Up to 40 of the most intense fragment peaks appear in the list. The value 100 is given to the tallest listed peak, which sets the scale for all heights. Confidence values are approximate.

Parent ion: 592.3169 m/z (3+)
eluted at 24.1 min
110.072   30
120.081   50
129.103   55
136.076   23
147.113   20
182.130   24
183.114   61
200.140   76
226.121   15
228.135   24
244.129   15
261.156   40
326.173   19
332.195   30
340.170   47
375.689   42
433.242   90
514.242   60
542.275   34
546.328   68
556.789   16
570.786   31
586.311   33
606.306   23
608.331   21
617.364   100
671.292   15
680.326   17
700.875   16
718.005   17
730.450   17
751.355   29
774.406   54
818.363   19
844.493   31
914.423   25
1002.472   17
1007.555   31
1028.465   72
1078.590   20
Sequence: QVFGQHAYNIAITANK
Certainty: near certain
Monoisotopic mass: 1773.9162 Da; Precursor mass error: +7.1 ppm; Bonds covered: 13 of 15; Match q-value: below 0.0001; Protein: 3-oxoacyl-[acyl-carrier-protein] synthase 2 (fabF, Q72CS9); Precursor neutral mass: 1773.929 Da
Fragment assignments: y1 = 147.113, y2 = 261.156, y3 = 332.195, y4 = 433.242, y5 = 546.328, y6 = 617.364, y7 = 730.450, y8 = 844.493, y9 = 1007.555, y10 = 1078.590, y11++ = 608.331, y13++ = 700.875, y14++ = 774.406, b2 = 228.135, y1-H2O = 129.103, y2-NH3 = 244.129, b5-H2O = 542.275, b6-H2O++ = 340.170, b7-NH3 = 751.355, b7-H2O++ = 375.689, b8-NH3 = 914.423, b9-NH3 = 1028.465, b9-H2O++ = 514.242, b10-H2O++ = 570.786, b11-H2O++ = 606.306, a2 = 200.140, prec-H2O+++ = 586.311, imm. H = 110.072, imm. F = 120.081, imm. Y = 136.076

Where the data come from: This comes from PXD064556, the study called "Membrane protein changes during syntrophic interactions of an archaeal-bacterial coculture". The study's record names Nitratidesulfovibrio vulgaris str. Hildenborough and Methanococcus maripaludis S2. Conditions of this sample: material: whole cells; medium: CCMA medium, anaerobic, 37 °C; time: stationary phase. The protein sample was treated with trypsin for digestion. Mass spectrometer: Orbitrap Exploris 480. Fragmentation method: HCD.